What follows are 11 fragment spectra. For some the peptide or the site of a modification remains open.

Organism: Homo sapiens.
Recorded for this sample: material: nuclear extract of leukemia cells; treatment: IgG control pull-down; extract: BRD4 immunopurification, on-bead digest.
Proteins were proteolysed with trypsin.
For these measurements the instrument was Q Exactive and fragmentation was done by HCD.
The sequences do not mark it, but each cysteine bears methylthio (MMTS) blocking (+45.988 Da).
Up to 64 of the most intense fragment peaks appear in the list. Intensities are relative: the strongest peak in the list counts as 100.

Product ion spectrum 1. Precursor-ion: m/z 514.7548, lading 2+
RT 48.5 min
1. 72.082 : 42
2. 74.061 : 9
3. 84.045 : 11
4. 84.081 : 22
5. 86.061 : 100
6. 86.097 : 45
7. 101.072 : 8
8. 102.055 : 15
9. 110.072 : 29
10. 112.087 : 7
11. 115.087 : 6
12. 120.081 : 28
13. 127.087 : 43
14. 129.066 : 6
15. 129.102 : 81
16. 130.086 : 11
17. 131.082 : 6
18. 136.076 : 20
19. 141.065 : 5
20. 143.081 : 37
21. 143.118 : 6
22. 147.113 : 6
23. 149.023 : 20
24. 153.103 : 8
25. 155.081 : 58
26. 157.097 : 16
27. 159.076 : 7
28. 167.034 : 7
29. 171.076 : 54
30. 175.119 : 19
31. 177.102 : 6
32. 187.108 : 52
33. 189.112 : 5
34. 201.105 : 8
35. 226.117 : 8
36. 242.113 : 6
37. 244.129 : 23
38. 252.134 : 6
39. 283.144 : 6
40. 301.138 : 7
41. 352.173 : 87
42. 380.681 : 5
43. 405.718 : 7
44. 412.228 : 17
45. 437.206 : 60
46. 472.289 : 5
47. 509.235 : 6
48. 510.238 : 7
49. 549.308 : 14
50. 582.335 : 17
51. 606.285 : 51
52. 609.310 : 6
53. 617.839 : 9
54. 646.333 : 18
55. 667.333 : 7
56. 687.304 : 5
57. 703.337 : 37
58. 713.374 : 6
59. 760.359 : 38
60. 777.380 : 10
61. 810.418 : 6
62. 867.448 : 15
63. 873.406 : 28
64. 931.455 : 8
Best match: PGPMGLM[+15.9949]GPR
P(correct): 55%
Alternatives: PGPMGLMGP[+15.9949]R (confidence 5%)
The site of the modification is ambiguous.
Measured neutral mass: 1027.495 Da
Fragment annotation for the leading candidate: y1 (175.119), y6 (646.333), y7 (777.380), y9 (931.455), b2 (155.081), b3 (252.134), y4-64 (412.228), y6-64 (582.335), y7-64 (713.374), y7-17(2+) (380.681), y9-64 (867.448), a2 (127.087), immonium L/I (86.097), immonium R-17 (112.087)

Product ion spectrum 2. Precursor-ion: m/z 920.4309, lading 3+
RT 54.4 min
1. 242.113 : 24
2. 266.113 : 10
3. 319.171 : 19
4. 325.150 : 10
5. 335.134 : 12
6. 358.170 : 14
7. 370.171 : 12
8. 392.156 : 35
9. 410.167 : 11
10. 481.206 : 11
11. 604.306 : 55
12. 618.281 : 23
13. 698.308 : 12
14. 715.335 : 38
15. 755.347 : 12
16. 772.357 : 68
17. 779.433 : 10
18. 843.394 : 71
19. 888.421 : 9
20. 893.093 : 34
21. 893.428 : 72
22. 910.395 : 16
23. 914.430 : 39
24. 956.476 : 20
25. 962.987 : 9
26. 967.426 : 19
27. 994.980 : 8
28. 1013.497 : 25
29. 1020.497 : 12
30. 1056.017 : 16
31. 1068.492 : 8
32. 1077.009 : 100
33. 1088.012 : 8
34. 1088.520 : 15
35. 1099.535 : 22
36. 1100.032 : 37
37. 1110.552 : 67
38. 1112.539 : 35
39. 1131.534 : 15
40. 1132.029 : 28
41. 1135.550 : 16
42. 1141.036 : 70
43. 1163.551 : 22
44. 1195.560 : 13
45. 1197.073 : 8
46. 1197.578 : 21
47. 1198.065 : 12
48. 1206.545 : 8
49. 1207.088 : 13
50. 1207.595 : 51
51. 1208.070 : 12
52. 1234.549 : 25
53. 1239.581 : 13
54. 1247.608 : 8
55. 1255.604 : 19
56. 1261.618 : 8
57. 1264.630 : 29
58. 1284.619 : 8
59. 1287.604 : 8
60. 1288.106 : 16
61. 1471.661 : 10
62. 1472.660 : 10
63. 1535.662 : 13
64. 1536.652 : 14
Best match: QGPSGASGERGPP[+15.9949]GPM[+15.9949]GPPGLAGPP[+15.9949]GESGR
P(correct): 30%
Alternatives: QGPSGASGERGPP[+15.9949]GP[+15.9949]MGPPGLAGPP[+15.9949]GESGR (confidence 25%); QGPSGASGERGP[+15.9949]P[+15.9949]GPMGPPGLAGPP[+15.9949]GESGR (confidence 10%)
The site of the modification is ambiguous.
Measured neutral mass: 2758.271 Da
Fragment annotation for the leading candidate: y3 (319.171), y6 (618.281), y7 (715.335), y7(2+) (358.170), y8 (772.357), y9 (843.394), y10 (956.476), y11 (1013.497), y12 (1110.552), y13 (1207.595), y13(2+) (604.306), y14 (1264.630), y19(2+) (888.421), y21(2+) (994.980), y23(2+) (1088.012), y24(2+) (1131.534), y26(2+) (1195.560), y28(2+) (1287.604), b4 (370.171), y7-17 (698.308), y14-17 (1247.608), y21-64(2+) (962.987), y23-64(2+) (1056.017), y24-64(2+) (1099.535), y26-64(2+) (1163.551), y28-64(2+) (1255.604), b3-17 (266.113), b5-17 (410.167), b6-17 (481.206), b10-17 (910.395), b11-17 (967.426), b14-17 (1234.549), b17-17 (1535.662), prec-18(3+) (914.430), internal GPS (242.113), internal GPP[+15.9949]G (325.150), y23(2+) M+1 (1088.520), y24-64(2+) M+1 (1100.032), y24(2+) M+1 (1132.029), y28(2+) M+1 (1288.106), b17-17 M+1 (1536.652)

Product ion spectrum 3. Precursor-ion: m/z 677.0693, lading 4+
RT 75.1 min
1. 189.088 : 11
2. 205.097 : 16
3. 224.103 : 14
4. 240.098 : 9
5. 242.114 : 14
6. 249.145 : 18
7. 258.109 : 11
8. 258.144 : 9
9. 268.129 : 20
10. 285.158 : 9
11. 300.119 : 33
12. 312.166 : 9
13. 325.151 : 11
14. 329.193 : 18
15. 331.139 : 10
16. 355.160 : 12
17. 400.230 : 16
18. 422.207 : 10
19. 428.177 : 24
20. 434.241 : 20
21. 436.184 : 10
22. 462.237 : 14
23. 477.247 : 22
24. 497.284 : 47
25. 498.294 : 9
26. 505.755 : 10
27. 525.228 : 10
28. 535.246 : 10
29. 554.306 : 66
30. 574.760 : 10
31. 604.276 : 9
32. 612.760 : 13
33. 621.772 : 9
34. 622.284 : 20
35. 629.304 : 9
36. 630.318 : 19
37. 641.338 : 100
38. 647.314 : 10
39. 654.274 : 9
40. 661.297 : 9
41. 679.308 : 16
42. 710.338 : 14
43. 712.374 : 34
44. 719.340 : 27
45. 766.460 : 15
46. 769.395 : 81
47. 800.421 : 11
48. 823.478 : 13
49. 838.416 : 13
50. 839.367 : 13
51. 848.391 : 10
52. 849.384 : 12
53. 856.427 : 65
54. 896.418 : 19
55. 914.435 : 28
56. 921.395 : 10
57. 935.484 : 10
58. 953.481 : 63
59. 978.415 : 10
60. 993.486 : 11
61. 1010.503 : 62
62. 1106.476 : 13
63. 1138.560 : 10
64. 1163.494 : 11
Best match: GFSGLQGPP[+15.9949]GPP[+15.9949]GSP[+15.9949]GEQGPSGASGPAGPR
P(correct): 65%
Measured neutral mass: 2704.248 Da
Fragment annotation: y3 (329.193), y4 (400.230), y5 (497.284), y5(2+) (249.145), y6 (554.306), y7 (641.338), y8 (712.374), y9 (769.395), y10 (856.427), y11 (953.481), y11(2+) (477.247), y12 (1010.503), y12(2+) (505.755), y13 (1138.560), y16(2+) (719.340), y20(2+) (896.418), b2 (205.097), b5 (462.237), b7 (647.314), b10 (914.435), y3-17 (312.166), y10-18 (838.416), y16-18(2+) (710.338), b4-18 (331.139), b7-18 (629.304), b11-18 (993.486), a5 (434.241), internal GPS-18 (224.103), internal EQ-18 (240.098), internal GPS (242.114), internal EQ (258.109), internal SGL (258.144), internal GPP[+15.9949] (268.129), internal P[+15.9949]GE (300.119), internal GPP[+15.9949]G (325.151), internal PP[+15.9949]GS (355.160), internal P[+15.9949]GEQ (428.177), internal P[+15.9949]GPP[+15.9949]GS (525.228)

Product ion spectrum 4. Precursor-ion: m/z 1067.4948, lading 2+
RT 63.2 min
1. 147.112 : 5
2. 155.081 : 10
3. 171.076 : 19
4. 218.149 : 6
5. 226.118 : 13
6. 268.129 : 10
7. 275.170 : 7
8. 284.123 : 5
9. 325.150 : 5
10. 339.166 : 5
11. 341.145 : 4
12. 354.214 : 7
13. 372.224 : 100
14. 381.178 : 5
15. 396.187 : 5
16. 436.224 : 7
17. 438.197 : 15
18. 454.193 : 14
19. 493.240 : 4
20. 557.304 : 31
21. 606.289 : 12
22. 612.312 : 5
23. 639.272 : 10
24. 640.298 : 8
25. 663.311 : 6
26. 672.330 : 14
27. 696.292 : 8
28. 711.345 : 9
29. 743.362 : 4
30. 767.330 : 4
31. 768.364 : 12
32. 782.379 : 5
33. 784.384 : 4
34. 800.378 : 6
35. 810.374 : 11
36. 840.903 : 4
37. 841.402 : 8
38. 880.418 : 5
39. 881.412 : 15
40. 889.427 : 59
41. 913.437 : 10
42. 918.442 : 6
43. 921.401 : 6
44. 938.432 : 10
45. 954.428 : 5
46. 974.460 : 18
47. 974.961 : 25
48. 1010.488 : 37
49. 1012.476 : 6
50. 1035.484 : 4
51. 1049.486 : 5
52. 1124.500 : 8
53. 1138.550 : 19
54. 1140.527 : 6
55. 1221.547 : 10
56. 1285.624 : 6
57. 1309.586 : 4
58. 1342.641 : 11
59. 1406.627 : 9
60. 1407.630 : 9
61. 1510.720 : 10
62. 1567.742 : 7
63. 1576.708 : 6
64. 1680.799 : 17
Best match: GEP[+15.9949]GPP[+15.9949]GPAGFAGPP[+15.9949]GADGQPGAK
P(correct): 55%
Alternatives: GEPGP[+15.9949]P[+15.9949]GPAGFAGPP[+15.9949]GADGQPGAK (confidence 15%)
The site of the modification is ambiguous.
Measured neutral mass: 2132.975 Da
Fragment annotation for the leading candidate: y1 (147.112), y2 (218.149), y3 (275.170), y4 (372.224), y6 (557.304), y7 (672.330), y8 (743.362), y9 (800.378), y10 (913.437), y11 (1010.488), y13 (1138.550), y14 (1285.624), y15 (1342.641), y17 (1510.720), y18 (1567.742), y18(2+) (784.384), y19 (1680.799), y19(2+) (840.903), y20(2+) (889.427), y22(2+) (974.460), b5 (454.193), b13 (1124.500), b14 (1221.547), y4-18 (354.214), y9-18 (782.379), y15-17(2+) (663.311), y20-18(2+) (880.418), internal GP (155.081), internal P[+15.9949]G (171.076), internal QP (226.118), internal P[+15.9949]GP (268.129), internal GPP[+15.9949]G (325.150), internal P[+15.9949]GPA (339.166), internal P[+15.9949]GPP[+15.9949] (381.178), internal P[+15.9949]GPAG (396.187), internal P[+15.9949]GPP[+15.9949]G (438.197), internal PP[+15.9949]GPAG (493.240), y19(2+) M+1 (841.402), y22(2+) M+1 (974.961)

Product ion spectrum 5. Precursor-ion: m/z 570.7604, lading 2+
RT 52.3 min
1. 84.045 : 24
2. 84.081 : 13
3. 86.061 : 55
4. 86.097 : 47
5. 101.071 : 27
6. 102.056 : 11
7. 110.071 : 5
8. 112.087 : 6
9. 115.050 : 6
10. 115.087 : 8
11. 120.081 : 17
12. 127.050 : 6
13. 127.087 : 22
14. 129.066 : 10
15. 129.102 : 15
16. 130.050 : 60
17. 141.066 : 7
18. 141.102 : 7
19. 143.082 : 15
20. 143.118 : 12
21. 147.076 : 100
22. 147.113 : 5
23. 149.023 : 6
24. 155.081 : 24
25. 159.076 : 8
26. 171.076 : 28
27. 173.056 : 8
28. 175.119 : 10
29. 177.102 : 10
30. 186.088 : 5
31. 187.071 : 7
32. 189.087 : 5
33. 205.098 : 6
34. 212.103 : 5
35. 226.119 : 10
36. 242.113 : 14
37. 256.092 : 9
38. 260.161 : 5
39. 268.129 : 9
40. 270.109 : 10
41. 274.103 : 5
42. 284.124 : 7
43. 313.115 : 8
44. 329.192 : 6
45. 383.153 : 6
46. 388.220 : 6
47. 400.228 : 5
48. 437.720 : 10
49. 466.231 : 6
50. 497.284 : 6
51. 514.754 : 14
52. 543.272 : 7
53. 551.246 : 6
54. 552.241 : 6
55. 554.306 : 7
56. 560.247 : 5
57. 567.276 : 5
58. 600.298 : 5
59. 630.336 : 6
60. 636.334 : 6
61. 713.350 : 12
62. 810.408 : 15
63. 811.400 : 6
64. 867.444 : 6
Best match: GESGPP[+15.9949]GP[+15.9949]P[+15.9949]GP[+15.9949]K
P(correct): 40%
Measured neutral mass: 1139.506 Da
Fragment annotation: y1 (147.113), y2 (260.161), y5 (543.272), y6 (600.298), y7 (713.350), y8 (810.408), b2 (187.071), b3 (274.103), y1-18 (129.102), b3-18 (256.092), b4-18 (313.115), a2 (159.076), immonium E-18 (84.045), immonium K-17 (84.081), immonium E (102.056)

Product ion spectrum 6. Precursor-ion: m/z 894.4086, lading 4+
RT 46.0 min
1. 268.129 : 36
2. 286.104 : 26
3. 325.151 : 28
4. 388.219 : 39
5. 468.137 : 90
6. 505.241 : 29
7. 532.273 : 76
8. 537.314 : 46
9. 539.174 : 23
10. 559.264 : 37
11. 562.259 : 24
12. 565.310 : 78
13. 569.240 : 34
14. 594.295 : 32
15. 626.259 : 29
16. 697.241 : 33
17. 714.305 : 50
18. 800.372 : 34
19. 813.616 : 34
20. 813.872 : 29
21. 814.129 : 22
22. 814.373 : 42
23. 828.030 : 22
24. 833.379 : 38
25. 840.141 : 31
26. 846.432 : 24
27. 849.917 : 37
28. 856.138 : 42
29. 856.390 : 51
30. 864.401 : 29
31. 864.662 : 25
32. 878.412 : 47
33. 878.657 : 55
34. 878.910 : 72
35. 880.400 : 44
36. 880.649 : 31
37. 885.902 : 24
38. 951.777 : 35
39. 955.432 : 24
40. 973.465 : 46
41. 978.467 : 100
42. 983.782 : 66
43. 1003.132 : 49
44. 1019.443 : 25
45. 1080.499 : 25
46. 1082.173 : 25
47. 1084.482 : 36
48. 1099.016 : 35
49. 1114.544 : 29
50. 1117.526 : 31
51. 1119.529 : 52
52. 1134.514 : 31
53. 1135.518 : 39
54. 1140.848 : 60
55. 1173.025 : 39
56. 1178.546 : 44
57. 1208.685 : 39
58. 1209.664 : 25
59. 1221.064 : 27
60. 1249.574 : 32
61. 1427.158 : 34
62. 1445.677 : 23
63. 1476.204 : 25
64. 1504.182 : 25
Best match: GPP[+15.9949]GPM[+15.9949]GPP[+15.9949]GLAGPP[+15.9949]GESGREGAP[+15.9949]GAEGSP[+15.9949]GRDGSP[+15.9949]GAK
P(correct): 30%
Measured neutral mass: 3573.605 Da
Fragment annotation: y4 (388.219), y6 (532.273), y10 (973.465), y12 (1117.526), y12(2+) (559.264), y26(2+) (1221.064), y26(3+) (814.373), y27(2+) (1249.574), y27(3+) (833.379), y32(3+) (983.782), y37(3+) (1140.848), b3 (268.129), b4 (325.151), b6 (569.240), b7 (626.259), b13 (1134.514), b6-64 (505.241), b7-64 (562.259), prec-64(4+) (878.412), prec-64(4+) M+1 (878.657), prec-64(4+) M+2 (878.910), b13 M+1 (1135.518)

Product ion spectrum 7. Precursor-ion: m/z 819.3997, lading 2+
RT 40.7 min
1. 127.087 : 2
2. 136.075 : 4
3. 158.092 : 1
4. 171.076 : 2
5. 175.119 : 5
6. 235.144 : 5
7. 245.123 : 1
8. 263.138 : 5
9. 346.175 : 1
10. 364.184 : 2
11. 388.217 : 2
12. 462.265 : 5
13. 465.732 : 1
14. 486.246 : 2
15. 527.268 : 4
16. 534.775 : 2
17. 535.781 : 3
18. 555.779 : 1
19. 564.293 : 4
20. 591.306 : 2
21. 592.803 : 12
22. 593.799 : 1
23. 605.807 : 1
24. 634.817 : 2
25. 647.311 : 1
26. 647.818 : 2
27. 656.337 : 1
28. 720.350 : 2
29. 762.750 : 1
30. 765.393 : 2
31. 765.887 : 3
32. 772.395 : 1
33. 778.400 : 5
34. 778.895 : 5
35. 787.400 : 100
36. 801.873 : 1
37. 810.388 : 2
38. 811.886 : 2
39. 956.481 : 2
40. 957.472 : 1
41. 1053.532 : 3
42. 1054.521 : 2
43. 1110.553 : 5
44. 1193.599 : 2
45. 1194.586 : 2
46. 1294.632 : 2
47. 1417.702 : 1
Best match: none found
Measured neutral mass: 1636.785 Da

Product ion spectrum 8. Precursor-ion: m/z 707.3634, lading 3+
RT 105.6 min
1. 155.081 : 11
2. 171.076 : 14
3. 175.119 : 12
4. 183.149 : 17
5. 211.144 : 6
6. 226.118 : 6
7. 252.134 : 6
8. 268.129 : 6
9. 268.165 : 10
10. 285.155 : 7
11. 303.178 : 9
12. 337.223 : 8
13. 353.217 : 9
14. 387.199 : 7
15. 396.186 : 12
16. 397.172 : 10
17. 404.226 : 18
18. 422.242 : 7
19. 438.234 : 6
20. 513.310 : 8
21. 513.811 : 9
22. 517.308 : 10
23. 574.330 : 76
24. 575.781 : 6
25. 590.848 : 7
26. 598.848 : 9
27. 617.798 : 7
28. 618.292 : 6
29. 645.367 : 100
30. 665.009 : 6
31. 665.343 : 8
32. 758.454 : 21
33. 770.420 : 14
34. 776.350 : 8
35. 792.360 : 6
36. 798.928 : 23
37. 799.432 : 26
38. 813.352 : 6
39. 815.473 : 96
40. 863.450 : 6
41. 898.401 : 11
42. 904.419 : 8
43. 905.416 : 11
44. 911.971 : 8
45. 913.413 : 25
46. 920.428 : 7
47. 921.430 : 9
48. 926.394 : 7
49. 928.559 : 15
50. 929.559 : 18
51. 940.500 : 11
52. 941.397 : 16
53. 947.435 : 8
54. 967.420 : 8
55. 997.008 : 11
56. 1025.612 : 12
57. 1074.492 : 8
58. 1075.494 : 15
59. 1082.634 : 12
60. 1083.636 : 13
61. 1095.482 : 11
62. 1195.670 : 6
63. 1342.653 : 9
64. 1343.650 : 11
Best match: GSP[+15.9949]GAQGP[+15.9949]P[+15.9949]GAP[+15.9949]GPLGIAGITGAR
P(correct): 65%
Measured neutral mass: 2119.068 Da
Fragment annotation: y1 (175.119), y3 (303.178), y4 (404.226), y5 (517.308), y6 (574.330), y7 (645.367), y8 (758.454), y9 (815.473), y10 (928.559), y11 (1025.612), y11(2+) (513.310), y12 (1082.634), y13 (1195.670), b13 (1095.482), y4-17 (387.199), internal GP (155.081), internal P[+15.9949]G (171.076), internal PL-28 (183.149), internal PL (211.144), internal P[+15.9949]GP (268.129), internal GPL (268.165), internal P[+15.9949]GPLG (438.234), y11(2+) M+1 (513.811), y12 M+1 (1083.636)

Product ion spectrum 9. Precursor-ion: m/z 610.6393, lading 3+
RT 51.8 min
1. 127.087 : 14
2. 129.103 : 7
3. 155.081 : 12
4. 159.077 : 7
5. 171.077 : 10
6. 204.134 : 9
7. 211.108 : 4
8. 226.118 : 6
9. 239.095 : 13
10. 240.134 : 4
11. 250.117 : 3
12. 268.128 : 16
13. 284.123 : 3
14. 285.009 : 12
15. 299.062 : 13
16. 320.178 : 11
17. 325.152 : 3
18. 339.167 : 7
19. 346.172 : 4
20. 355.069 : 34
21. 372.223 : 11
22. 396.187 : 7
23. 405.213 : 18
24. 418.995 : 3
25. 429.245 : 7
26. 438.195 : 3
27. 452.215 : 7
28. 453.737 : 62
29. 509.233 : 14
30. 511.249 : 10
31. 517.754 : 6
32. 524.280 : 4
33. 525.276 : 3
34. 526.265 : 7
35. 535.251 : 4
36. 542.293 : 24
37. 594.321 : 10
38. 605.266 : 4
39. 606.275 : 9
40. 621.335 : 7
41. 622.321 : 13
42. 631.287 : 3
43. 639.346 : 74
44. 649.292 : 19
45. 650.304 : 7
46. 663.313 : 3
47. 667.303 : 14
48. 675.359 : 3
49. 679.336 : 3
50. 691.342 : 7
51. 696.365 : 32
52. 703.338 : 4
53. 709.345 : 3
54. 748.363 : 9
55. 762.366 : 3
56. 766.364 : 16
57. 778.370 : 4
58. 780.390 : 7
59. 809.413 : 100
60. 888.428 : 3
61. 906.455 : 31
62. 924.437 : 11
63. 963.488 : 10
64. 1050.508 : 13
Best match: TGPP[+15.9949]GPSGISGPP[+15.9949]GPP[+15.9949]GPAGK
P(correct): 60%
Measured neutral mass: 1828.896 Da
Fragment annotation: y2 (204.134), y4 (372.223), y5 (429.245), y6 (542.293), y7 (639.346), y7(2+) (320.178), y8 (696.365), y9 (809.413), y9(2+) (405.213), y10(2+) (453.737), y11 (963.488), b2 (159.077), b8 (667.303), b9 (780.390), b11 (924.437), y1-18 (129.103), y7-17 (622.321), y8-17 (679.336), b8-18 (649.292), internal GP-28 (127.087), internal GP (155.081), internal P[+15.9949]G (171.077), internal PP[+15.9949] (211.108), internal GPA (226.118), internal GPP[+15.9949] (268.128), internal GPP[+15.9949]G (325.152), internal P[+15.9949]GPA (339.167), internal P[+15.9949]GPAG (396.187), internal P[+15.9949]GPP[+15.9949]G (438.195), internal PP[+15.9949]GPS (452.215), internal PP[+15.9949]GPSG (509.233), internal PP[+15.9949]GPP[+15.9949]G (535.251)

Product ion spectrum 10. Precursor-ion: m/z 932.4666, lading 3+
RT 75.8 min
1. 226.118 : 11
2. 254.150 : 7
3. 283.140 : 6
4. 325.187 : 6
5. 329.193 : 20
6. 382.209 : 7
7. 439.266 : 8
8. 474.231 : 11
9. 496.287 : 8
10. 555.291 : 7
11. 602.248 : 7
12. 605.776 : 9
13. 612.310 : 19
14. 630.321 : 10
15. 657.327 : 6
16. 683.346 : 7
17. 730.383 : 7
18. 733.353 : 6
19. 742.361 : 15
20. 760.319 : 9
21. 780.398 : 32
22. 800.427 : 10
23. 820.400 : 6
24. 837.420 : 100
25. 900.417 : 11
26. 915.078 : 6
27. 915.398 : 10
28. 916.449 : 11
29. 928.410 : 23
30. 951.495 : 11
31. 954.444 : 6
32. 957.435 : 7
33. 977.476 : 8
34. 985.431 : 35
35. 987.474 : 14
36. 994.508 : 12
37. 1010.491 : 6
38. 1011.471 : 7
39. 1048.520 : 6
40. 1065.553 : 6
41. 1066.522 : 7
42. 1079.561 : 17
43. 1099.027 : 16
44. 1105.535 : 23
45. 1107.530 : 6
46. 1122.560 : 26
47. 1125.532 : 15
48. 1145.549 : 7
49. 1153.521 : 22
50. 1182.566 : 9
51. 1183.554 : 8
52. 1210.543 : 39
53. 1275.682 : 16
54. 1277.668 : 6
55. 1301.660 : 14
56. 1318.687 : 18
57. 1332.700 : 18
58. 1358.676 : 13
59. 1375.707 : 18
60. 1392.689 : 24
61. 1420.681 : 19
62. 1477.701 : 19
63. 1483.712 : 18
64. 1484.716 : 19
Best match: SGDRGETGPAGPAGPVGPVGARGPAGP[+15.9949]QGPR
P(correct): 10%
Alternatives: SGDRGETGPAGPAGPVGPVGARGP[+15.9949]AGPQGPR (confidence 10%); SGDRGETGPAGPAGPVGP[+15.9949]VGARGPAGPQGPR (confidence 10%); SGDRGETGPAGPAGP[+15.9949]VGPVGARGPAGPQGPR (confidence 5%)
The site of the modification is ambiguous.
Measured neutral mass: 2794.378 Da
Fragment annotation for the leading candidate: y3 (329.193), y11 (1079.561), y14 (1332.700), b6 (602.248), b8 (760.319), b10 (928.410), b11 (985.431), b13 (1153.521), b14 (1210.543), b14(2+) (605.776), a10 (900.417), a11 (957.435), a13 (1125.532), internal GPA (226.118), internal GPV (254.150), internal QGP (283.140), internal AGPV (325.187)

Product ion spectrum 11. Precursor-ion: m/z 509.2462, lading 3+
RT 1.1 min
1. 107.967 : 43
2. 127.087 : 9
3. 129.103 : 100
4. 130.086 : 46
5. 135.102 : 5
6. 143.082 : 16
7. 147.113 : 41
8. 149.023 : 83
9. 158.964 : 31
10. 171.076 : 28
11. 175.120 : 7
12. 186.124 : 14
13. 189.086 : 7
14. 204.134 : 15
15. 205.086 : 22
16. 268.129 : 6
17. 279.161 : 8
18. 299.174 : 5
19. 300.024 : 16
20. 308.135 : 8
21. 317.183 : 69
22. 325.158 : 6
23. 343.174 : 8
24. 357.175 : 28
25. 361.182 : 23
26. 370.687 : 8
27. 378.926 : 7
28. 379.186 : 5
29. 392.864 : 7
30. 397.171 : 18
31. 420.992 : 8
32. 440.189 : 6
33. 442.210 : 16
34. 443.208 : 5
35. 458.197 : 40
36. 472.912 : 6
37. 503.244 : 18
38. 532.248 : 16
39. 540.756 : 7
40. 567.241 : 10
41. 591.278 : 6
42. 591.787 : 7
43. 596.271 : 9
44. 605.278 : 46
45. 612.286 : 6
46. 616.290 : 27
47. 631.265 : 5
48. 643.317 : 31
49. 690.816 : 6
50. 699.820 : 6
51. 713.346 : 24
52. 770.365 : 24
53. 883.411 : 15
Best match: EGRDGKP[+15.9949]GPP[+15.9949]GEP[+15.9949]GK
P(correct): 75%
Measured neutral mass: 1524.717 Da
Fragment annotation: y1 (147.113), y2 (204.134), y3 (317.183), y5 (503.244), y6 (616.290), y7 (713.346), y7(2+) (357.175), y8 (770.365), y9 (883.411), y9(2+) (442.210), b3 (343.174), b4 (458.197), b6 (643.317), b11(2+) (540.756), b12(2+) (605.278), y1-18 (129.103), y1-17 (130.086), y2-18 (186.124), b3-18 (325.158), b4-18 (440.189), b11-17(2+) (532.248), b12-18(2+) (596.271), internal P[+15.9949]G-28 (143.082), internal P[+15.9949]G (171.076), internal P[+15.9949]GP (268.129), internal PP[+15.9949]GE (397.171), internal P[+15.9949]GPP[+15.9949]GE (567.241)